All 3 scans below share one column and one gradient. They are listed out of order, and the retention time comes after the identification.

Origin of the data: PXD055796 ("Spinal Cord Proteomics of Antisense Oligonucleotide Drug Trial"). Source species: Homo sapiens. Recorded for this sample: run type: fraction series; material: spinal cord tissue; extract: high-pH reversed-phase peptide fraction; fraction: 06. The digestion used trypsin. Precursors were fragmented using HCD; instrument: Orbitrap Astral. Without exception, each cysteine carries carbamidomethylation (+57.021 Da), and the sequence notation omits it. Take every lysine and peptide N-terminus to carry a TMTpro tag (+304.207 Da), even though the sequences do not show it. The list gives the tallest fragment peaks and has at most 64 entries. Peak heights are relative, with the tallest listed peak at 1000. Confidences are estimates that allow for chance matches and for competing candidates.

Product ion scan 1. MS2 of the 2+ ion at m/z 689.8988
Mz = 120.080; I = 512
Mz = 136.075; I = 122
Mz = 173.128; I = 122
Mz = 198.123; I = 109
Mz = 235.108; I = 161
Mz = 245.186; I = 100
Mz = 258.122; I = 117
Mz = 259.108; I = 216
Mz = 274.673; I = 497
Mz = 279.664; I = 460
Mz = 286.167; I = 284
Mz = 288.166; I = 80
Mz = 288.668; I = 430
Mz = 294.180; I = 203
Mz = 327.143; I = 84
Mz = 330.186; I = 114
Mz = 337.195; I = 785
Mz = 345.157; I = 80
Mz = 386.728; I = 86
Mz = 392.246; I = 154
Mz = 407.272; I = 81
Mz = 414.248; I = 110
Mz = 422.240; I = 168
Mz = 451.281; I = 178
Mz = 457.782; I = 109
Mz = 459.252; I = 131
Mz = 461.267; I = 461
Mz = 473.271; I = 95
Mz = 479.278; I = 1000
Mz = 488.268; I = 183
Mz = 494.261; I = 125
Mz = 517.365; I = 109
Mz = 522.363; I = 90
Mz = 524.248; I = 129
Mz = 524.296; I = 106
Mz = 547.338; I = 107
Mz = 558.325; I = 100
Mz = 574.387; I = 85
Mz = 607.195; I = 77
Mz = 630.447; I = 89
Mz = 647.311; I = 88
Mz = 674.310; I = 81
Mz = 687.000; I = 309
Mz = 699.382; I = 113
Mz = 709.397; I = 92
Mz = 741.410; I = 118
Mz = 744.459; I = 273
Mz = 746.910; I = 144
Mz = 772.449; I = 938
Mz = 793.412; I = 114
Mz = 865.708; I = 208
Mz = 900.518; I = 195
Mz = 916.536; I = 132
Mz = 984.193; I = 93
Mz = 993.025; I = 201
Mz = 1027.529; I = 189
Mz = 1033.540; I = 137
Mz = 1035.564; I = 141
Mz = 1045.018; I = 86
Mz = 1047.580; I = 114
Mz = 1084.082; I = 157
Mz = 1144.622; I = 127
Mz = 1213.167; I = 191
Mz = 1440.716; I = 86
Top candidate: SSPPVQFSLL (confidence 99%)
Labelled peaks: imm. F = 120.080, y2 = 245.186, PPV internal = 294.180, b1 = 392.246, PPVQ internal = 422.240, a2 = 451.281, b2-H2O = 461.267, b2 = 479.278, b3-H2O = 558.325, a5 = 744.459, b5 = 772.449, b6 = 900.518, b7 = 1047.580
RT (min): 13.7

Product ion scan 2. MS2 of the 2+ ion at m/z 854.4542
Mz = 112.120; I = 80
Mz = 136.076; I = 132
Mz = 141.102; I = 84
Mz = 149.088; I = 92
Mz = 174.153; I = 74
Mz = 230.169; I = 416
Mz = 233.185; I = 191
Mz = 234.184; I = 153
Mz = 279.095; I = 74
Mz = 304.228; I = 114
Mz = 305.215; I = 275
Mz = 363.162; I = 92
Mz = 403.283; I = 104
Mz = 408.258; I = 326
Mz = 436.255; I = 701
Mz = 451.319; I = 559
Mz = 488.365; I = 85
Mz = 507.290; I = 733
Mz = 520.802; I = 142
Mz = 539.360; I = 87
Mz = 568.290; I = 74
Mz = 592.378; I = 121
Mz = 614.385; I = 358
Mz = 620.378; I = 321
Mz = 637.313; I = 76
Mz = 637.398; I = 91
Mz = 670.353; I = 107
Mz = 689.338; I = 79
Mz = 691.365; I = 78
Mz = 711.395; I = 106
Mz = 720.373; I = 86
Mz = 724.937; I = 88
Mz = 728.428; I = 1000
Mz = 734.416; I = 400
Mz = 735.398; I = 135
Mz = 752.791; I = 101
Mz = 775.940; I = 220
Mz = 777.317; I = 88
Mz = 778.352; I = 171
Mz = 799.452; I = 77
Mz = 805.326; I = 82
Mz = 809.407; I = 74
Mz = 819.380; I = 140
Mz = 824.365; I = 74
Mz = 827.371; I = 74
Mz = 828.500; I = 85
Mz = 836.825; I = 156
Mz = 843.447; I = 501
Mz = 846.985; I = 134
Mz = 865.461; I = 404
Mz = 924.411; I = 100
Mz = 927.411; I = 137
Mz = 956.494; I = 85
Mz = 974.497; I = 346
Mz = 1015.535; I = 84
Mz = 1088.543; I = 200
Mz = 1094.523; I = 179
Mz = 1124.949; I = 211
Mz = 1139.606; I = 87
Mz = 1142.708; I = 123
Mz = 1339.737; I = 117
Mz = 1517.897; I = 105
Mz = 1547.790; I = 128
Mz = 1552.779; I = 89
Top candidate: MALNMN[Deamidated]NYK (confidence 95%); else MALNMNN[Deamidated]YK (confidence 5%)
Positional isomers that this scan does not fully resolve.
Labelled peaks, assuming the first: imm. Y = 136.076, intact tag = 305.215, a1 = 408.258, b1 = 436.255, y1 = 451.319, b2 = 507.290, a3 = 592.378, y2 = 614.385, b3 = 620.378, y3-NH3 = 711.395, y3 = 728.428, b4 = 734.416, y4 = 843.447, b5 = 865.461, y5 = 974.497, y6 = 1088.543, b7 = 1094.523
RT (min): 7.0

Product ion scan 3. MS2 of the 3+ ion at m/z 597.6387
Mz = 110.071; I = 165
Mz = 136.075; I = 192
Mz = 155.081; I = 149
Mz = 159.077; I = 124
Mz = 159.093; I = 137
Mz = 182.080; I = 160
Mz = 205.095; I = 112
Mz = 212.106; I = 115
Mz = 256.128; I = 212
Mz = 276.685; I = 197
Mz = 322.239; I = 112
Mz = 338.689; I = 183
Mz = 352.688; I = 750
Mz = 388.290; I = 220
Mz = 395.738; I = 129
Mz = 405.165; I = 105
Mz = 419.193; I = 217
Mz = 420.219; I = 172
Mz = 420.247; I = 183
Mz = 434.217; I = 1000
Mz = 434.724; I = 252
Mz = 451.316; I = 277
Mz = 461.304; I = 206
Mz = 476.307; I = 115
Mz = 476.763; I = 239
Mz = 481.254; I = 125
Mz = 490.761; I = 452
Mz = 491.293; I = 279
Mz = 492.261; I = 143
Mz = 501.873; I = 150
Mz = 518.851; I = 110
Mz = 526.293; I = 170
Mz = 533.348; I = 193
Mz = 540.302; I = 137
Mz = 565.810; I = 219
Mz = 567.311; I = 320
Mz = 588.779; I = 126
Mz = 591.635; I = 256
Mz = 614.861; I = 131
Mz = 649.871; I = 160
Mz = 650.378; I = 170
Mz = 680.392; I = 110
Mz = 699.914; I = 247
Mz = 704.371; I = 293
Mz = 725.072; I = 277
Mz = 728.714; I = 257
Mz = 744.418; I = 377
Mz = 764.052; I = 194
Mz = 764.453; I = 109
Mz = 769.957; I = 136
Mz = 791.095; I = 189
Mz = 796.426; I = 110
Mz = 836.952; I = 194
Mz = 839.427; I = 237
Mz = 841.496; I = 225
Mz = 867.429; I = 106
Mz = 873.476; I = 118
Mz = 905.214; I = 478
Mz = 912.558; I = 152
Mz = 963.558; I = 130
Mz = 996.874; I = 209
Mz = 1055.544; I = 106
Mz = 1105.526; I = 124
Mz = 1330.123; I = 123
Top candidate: DFHYIVFGAPGTY (confidence 99%)
Labelled peaks: imm. H = 110.071, imm. Y = 136.075, y1 = 182.080, PGT internal = 256.128, b3++ = 352.688, y4-H2O = 419.193, b1 = 420.247, b4++ = 434.217, b5++ = 490.761, b6++ = 540.302, b2 = 567.311, parent-H2O+++ = 591.635, b3 = 704.371, b12-H2O++ = 796.426, b4 = 867.429
RT (min): 12.3